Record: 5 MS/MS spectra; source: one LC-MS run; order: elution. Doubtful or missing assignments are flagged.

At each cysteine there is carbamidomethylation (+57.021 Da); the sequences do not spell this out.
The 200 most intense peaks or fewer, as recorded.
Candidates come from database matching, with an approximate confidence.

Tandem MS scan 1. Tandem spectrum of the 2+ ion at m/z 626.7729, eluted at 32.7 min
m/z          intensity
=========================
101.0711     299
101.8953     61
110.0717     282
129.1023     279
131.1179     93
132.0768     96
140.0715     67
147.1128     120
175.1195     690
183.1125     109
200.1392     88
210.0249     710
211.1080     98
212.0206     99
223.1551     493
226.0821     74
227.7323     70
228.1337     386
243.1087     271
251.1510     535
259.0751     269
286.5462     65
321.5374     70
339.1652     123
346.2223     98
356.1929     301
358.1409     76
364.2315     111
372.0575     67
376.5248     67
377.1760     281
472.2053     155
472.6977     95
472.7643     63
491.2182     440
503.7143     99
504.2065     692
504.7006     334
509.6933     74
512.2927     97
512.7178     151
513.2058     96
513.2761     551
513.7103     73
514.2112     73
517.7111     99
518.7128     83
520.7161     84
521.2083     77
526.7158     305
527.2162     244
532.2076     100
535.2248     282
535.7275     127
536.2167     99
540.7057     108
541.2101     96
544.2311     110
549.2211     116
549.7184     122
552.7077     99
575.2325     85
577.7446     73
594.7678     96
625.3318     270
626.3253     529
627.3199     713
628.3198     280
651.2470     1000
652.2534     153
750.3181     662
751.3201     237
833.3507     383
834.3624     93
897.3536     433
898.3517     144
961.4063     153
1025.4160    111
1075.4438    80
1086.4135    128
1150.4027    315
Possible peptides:
* INQM[+15.9949]VCNSDR (99%)
Modified residues: oxidation on M4
Explained intensity: 40%
Species: Homo sapiens
Ion assignments: immonium Q (101.0711) | y1 (175.1195) | a2 (200.1392) | b2-17 (211.1080) | b2 (228.1337) | b3-17 (339.1652) | b3 (356.1929) | y3 (377.1760) | y4 (491.2182) | y8-18^2 (504.2065) | y8-17^2 (504.7006) | y8^2 (513.2058) | y8^2 13C (513.7103) | y8^2 13C2 (514.2112) | y5 (651.2470) | y5 13C (652.2534) | y6 (750.3181) | y6 13C (751.3201) | y7-64 (833.3507) | y7 (897.3536) | y7 13C (898.3517) | y8 (1025.4160)

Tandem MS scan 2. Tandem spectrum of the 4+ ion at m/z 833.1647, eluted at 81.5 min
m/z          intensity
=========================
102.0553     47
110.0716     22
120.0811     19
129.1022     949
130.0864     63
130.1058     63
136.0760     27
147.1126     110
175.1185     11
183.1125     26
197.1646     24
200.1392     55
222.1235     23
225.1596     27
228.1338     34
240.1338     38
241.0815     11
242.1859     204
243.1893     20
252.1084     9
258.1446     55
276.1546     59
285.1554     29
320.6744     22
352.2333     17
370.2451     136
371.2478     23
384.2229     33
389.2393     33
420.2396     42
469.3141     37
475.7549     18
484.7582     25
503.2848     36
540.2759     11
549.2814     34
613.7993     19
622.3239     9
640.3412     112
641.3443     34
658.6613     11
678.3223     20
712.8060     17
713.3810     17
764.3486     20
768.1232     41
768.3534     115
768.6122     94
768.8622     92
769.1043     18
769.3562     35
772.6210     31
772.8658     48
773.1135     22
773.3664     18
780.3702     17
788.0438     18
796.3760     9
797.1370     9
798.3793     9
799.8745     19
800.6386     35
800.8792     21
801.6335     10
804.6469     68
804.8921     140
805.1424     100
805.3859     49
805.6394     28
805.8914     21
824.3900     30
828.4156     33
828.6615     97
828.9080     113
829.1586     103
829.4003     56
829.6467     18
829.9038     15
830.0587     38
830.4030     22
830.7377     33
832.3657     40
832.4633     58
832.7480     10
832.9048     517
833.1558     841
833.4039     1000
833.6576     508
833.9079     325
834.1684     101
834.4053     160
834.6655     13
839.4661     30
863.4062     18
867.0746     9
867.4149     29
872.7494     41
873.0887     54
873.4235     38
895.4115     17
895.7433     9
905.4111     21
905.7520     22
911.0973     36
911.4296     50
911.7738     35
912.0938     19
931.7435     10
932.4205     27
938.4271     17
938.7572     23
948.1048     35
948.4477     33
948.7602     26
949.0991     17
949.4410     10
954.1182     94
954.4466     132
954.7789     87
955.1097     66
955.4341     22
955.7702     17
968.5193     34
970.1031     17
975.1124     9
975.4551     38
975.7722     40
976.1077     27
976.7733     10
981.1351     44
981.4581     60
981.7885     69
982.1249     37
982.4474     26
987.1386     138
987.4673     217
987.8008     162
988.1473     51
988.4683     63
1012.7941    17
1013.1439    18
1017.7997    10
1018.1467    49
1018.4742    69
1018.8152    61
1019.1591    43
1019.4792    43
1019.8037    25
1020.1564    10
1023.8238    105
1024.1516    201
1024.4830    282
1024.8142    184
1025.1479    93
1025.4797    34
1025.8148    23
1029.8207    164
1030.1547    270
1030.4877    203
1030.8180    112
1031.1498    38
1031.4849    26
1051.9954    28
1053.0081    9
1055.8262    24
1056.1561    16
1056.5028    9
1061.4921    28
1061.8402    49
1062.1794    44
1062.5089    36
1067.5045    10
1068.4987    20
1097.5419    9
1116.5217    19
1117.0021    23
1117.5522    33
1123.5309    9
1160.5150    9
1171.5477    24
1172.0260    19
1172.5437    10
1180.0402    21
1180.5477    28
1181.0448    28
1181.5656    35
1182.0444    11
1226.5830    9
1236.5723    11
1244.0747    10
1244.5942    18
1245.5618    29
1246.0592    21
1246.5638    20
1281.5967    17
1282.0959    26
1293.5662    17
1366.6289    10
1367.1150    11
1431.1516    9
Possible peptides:
* LKQVEDEKNSFREQLEEEEEAKHNLEK selected as M+1 (70%)
* LKQVEDEKN[+0.9840]SFREQLEEEEEAKHNLEK (10%)
* LKQVEDEKNSFREQ[+0.9840]LEEEEEAKHNLEK (5%)
Species: Homo sapiens
Ion assignments for the leading candidate: immonium E (102.0553) | immonium H (110.0716) | immonium F (120.0811) | y1-18 (129.1022) | y1-17 (130.0864) | y1-18 13C (130.1058) | y1 (147.1126) | b2-17 (225.1596) | b2 (242.1859) | b2 13C (243.1893) | y2-18 (258.1446) | y2 (276.1546) | y5^2 (320.6744) | b3-18 (352.2333) | b3 (370.2451) | b3 13C (371.2478) | y3 (389.2393) | y7^2 (420.2396) | b4 (469.3141) | y8-18^2 (475.7549) | y8^2 (484.7582) | y4 (503.2848) | y9-18^2 (540.2759) | y9^2 (549.2814) | y10^2 (613.7993) | y5-18 (622.3239) | y5 (640.3412) | y5 13C (641.3443) | b16^3 (658.6613) | y11^2 (678.3223) | b6 (713.3810) | y25^4 (772.6210) | y25^4 13C (772.8658) | y25^4 13C2 (773.1135) | y25^4 13C3 (773.3664) | precursor-18^4 (828.4156) | precursor-17^4 (828.6615) | precursor-17^4 13C (828.9080) | precursor-17^4 13C2 (829.1586) | y7 (839.4661) | y14^2 (863.4062) | y21^3 (872.7494) | y21^3 13C (873.0887) | y21^3 13C2 (873.4235) | y22^3 (911.0973) | y22^3 13C (911.4296) | y23^3 (954.1182) | y23^3 13C (954.4466) | y23^3 13C2 (954.7789) | y23^3 13C3 (955.1097) | y8 (968.5193) | y24^3 (987.1386) | y24^3 13C (987.4673) | y24^3 13C2 (987.8008) | y25^3 (1029.8207) | y25^3 13C (1030.1547) | y25^3 13C2 (1030.4877) | y25^3 13C3 (1030.8180) | b26^3 (1061.4921) | y9 (1097.5419) | b18^2 (1116.5217) | y19-17^2 (1171.5477) | y19^2 (1180.0402) | y19^2 13C (1180.5477) | y19^2 13C2 (1181.0448) | y10 (1226.5830) | b20-18^2 (1236.5723) | b20^2 (1245.5618) | b20^2 13C (1246.0592) | b20^2 13C2 (1246.5638)

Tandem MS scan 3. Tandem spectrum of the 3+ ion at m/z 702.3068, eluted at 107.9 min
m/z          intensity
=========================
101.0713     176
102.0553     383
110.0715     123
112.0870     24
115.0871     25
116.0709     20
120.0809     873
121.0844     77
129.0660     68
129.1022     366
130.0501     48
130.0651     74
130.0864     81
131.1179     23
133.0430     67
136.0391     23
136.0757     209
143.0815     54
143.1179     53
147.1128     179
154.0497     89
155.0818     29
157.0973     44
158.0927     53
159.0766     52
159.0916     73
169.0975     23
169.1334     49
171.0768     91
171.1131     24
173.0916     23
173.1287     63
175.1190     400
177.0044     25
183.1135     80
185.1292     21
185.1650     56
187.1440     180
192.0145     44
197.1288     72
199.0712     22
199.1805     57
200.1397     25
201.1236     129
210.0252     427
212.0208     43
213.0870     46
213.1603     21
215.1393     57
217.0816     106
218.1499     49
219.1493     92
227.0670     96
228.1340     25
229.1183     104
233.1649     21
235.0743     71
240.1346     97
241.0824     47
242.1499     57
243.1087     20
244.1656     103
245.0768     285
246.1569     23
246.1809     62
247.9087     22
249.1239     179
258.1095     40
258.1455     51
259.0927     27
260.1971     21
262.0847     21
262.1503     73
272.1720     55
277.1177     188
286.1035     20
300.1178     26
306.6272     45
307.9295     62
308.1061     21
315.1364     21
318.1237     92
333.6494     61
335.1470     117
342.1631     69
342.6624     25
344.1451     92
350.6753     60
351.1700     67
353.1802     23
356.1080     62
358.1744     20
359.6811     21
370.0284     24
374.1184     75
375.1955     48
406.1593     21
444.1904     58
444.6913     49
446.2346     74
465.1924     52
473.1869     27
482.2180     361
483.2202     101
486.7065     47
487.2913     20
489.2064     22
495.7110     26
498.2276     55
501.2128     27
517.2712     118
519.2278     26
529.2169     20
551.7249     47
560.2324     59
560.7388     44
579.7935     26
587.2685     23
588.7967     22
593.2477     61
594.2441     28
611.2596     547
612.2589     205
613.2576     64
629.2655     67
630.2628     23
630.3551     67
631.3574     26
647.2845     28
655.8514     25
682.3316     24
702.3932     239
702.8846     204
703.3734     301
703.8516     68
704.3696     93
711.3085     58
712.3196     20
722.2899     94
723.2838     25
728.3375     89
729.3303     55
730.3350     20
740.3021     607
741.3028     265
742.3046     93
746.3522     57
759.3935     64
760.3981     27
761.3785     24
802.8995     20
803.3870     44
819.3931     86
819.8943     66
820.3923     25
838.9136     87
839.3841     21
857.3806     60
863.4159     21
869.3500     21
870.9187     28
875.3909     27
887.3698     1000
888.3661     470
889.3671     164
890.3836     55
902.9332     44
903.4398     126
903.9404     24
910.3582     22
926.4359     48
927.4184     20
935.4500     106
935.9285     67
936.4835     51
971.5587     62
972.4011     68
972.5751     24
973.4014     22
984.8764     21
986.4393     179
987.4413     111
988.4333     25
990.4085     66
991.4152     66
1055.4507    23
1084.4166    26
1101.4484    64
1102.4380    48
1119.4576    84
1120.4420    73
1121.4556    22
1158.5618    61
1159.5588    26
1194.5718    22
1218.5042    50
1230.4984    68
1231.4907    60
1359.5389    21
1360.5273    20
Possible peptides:
* EKM[+15.9949]NQVEDEVFEEFCR (99%)
Modified residues: oxidation on M3
Explained intensity: 57%
Species: Homo sapiens
Ion assignments: immonium Q (101.0713) | a1 (102.0553) | immonium R-17 (112.0870) | immonium F (120.0809) | immonium F 13C (121.0844) | immonium C(cam) (133.0430) | y1-17 (158.0927) | y1 (175.1190) | int QV-28 (200.1397) | int VE-28 (201.1236) | int ED-28 (217.0816) | int ED-18 (227.0670) | int QV (228.1340) | int VE (229.1183) | b2-18 (240.1346) | int EE-18 (241.0824) | int NQ (243.1087) | int ED (245.0768) | int FE-28 (249.1239) | b2 (258.1455) | int EE (259.0927) | int M[+15.9949]N (262.0847) | int FE (277.1177) | int FC (308.1061) | b5-18^2 (315.1364) | y2-17 (318.1237) | y2 (335.1470) | int VED (344.1451) | int EDE-18 (356.1080) | int EDE (374.1184) | int FEE (406.1593) | y6^2 (444.1904) | y6^2 13C (444.6913) | y3-17 (465.1924) | int VEDE (473.1869) | y3 (482.2180) | y3 13C (483.2202) | b8-18^2 (486.7065) | b8^2 (495.7110) | b4-18 (501.2128) | b4 (519.2278) | b9-17^2 (551.7249) | b9^2 (560.2324) | b9^2 13C (560.7388) | y4-18 (593.2477) | y4 (611.2596) | y4 13C (612.2589) | y4 13C2 (613.2576) | b5-18 (629.2655) | b5-18 13C (630.2628) | b5 (647.2845) | y5-18 (722.2899) | y5-17 (723.2838) | b6-18 (728.3375) | b6-17 (729.3303) | b6-17 13C (730.3350) | y5 (740.3021) | y5 13C (741.3028) | y5 13C2 (742.3046) | b6 (746.3522) | b7-18 (857.3806) | y6-18 (869.3500) | b7 (875.3909) | y6 (887.3698) | y6 13C (888.3661) | y6 13C2 (889.3671) | b8-18 (972.4011) | b8-18 13C (973.4014) | y7 (986.4393) | y7 13C (987.4413) | b8 (990.4085) | b8 13C (991.4152) | b9-18 (1101.4484) | b9-17 (1102.4380) | b9 (1119.4576) | y9 (1230.4984) | y10 (1359.5389)

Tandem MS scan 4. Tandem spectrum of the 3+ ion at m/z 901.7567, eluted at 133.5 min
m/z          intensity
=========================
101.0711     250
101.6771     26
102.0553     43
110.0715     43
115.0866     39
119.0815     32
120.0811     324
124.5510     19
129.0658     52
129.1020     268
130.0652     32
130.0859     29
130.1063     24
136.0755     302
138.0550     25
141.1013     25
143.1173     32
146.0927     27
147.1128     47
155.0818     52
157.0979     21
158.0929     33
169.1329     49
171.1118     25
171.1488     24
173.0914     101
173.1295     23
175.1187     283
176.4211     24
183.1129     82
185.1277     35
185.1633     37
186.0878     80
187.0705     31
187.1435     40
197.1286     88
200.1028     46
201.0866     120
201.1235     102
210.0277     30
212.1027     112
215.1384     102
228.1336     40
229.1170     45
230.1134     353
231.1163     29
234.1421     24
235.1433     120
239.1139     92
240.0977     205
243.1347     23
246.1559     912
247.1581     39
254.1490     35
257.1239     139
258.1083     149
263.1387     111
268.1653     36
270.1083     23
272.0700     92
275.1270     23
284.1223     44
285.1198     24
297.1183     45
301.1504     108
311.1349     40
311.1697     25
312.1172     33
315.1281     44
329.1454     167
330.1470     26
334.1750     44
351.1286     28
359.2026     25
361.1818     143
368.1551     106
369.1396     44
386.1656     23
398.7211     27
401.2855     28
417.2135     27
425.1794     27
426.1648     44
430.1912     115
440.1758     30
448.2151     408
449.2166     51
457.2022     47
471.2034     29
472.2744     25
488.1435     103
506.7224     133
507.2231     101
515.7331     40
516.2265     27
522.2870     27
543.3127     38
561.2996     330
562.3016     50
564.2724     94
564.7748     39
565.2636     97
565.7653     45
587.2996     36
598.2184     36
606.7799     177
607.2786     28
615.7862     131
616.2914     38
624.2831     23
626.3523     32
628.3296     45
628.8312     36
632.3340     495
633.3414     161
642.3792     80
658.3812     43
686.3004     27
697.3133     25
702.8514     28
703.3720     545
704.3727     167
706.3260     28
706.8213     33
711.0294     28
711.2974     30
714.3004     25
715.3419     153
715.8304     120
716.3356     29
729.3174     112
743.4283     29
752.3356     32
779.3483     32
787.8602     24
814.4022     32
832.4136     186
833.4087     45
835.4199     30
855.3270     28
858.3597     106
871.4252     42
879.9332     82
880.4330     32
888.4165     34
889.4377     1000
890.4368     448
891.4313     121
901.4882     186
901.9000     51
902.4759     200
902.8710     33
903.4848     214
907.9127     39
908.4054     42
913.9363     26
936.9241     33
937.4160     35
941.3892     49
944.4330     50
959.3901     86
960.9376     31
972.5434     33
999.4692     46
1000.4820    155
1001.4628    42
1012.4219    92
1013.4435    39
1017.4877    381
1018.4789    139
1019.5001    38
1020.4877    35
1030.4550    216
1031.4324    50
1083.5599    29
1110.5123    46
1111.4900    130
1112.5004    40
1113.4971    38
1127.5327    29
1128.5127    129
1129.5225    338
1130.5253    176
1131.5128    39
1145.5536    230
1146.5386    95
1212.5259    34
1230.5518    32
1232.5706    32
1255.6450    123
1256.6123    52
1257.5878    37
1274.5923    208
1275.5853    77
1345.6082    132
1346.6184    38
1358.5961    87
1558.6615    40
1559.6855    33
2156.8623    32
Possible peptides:
* [+42.0106]-CQNSKLEAAVAQSEQQGEAALSDAR (85%)
* CQNSK[+42.0106]LEAAVAQSEQQGEAALSDAR (5%)
Modified residues: acetylation on the N-terminus
Explained intensity: 49%
Ion assignments for the leading candidate: immonium Q (101.0711) | immonium E (102.0553) | int AV-28 (143.1173) | y1-17 (158.0929) | int AV (171.1118) | int EA-28 (173.0914) | int LS-28 (173.1295) | y1 (175.1187) | int LS-18 (183.1129) | int AL (185.1277) | int QG (186.0878) | int GE (187.0705) | int AQ (200.1028) | int EA (201.0866) | int LS (201.1235) | int LE-28 (215.1384) | int EQ-28 (230.1134) | int EQ-28 13C (231.1163) | int EQ-18 (240.0977) | int LE (243.1347) | y2 (246.1559) | y2 13C (247.1581) | int QQ (257.1239) | int EQ (258.1083) | int QGE-18 (297.1183) | int QGE (315.1281) | int GEAA (329.1454) | int GEAA 13C (330.1470) | y3 (361.1818) | int EQQ-18 (368.1551) | int EQQ (386.1656) | y4 (448.2151) | y4 13C (449.2166) | y5 (561.2996) | y5 13C (562.3016) | y11-18^2 (564.2724) | y11-18^2 13C (564.7748) | y6 (632.3340) | y6 13C (633.3414) | y7 (703.3720) | y7 13C (704.3727) | b13-18^2 (706.3260) | b13-17^2 (706.8213) | b13^2 (715.3419) | y8-18 (814.4022) | y8 (832.4136) | y9-18 (871.4252) | y9 (889.4377) | y9 13C (890.4368) | b16^2 (907.9127) | y10 (1017.4877) | y11-18 (1127.5327) | y11 (1145.5536) | y12 (1274.5923) | y12 13C (1275.5853)

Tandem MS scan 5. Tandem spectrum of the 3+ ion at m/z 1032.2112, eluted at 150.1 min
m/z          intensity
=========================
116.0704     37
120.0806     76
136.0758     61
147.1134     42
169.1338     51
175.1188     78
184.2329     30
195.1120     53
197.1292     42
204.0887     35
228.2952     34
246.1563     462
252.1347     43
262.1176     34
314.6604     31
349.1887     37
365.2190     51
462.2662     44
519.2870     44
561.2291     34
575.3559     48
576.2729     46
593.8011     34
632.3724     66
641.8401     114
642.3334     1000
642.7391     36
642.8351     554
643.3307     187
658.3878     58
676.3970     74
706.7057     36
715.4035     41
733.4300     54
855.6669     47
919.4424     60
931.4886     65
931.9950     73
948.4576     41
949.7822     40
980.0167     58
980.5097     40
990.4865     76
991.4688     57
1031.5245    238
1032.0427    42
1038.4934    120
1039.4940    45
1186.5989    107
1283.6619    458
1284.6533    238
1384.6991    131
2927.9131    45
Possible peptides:
* NFSGTASTSLLGPPPGLLTPPVATELSQN[+0.9840]AR (85%)
Modified residues: deamidation on N29
Explained intensity: 71%
Species: Homo sapiens
Ion assignments: immonium F (120.0806) | int PV-28 (169.1338) | y1 (175.1188) | int PP (195.1120) | int PV (197.1292) | y2 (246.1563) | int GPP (252.1347) | b2 (262.1176) | int GPPP (349.1887) | int LGPP (365.2190) | int PPPGL (462.2662) | b6-17 (561.2291) | int PPPGLL (575.3559) | y5 (576.2729) | y11^2 (593.8011) | y12^2 (642.3334) | y12^2 13C (642.8351) | y12^2 13C2 (643.3307) | y8 (919.4424) | y18^2 (931.4886) | y18^2 13C (931.9950) | b10-18 (948.4576) | y19^2 (980.0167) | y19^2 13C (980.5097) | y9 (990.4865) | y11 (1186.5989) | y12 (1283.6619) | y13 (1384.6991)

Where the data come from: The sample under study is from Homo sapiens. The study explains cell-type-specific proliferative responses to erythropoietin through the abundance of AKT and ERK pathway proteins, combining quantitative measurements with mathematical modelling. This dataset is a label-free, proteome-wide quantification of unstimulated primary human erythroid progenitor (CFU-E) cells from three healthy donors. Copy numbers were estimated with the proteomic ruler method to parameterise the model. Sample details: strain: primary erythroid progenitor (CFU-E) cells; material: whole cell lysate; clinical group: healthy donor; treatment: unstimulated, growth factor deprived; method: label-free LC-MS/MS, Q Exactive. Protein cleavage by trypsin. How were the ions fragmented? By HCD.